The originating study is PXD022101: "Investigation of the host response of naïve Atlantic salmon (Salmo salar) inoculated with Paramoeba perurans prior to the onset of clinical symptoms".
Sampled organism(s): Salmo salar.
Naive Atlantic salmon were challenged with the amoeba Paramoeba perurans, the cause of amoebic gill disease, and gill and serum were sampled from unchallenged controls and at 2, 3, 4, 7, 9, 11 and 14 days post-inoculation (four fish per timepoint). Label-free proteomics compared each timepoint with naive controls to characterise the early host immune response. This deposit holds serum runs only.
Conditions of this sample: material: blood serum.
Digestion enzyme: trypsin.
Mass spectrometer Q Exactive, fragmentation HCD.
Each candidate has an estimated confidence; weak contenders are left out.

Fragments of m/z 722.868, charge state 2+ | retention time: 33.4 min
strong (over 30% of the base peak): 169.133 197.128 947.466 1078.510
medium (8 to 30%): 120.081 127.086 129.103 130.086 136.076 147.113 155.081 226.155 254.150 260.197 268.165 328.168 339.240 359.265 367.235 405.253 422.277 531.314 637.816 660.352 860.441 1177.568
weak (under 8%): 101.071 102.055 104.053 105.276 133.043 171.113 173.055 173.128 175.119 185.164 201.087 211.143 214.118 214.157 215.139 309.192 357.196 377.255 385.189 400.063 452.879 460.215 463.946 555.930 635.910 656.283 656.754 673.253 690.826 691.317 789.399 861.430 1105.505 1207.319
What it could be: {"LGPVMSAEEGDVIK": "99%"}
Matched intensity: 50%
Bond coverage: 11 of 13
From protein: ferroxidase (cp, A0A1S3KL83)
Measured neutral mass: 1443.721 Da
Specificity: one end was not made by the enzyme
Ion assignments:
| m/z | ion |
|---|---|
| 947.466 | y9 |
| 1078.510 | y10 |
| 339.240 | a4 |
| 147.113 | y1 |
| 268.165 | b3 |
| 860.441 | y8 |
| 254.150 | int(GPV) |
| 129.103 | y1-H2O |
| 531.314 | y5 |
| 260.197 | y2 |
| 130.086 | y1-NH3 |
| 660.352 | y6 |
| 1177.568 | y11 |
| 637.816 | y12++ |
| 367.235 | b4 |
| 359.265 | y3 |
| 328.168 | int(PVM) |
| 385.189 | int(GPVM) |
| 789.399 | y7 |
| 104.053 | imm(M) |
| 171.113 | b2 |
| 102.055 | imm(E) |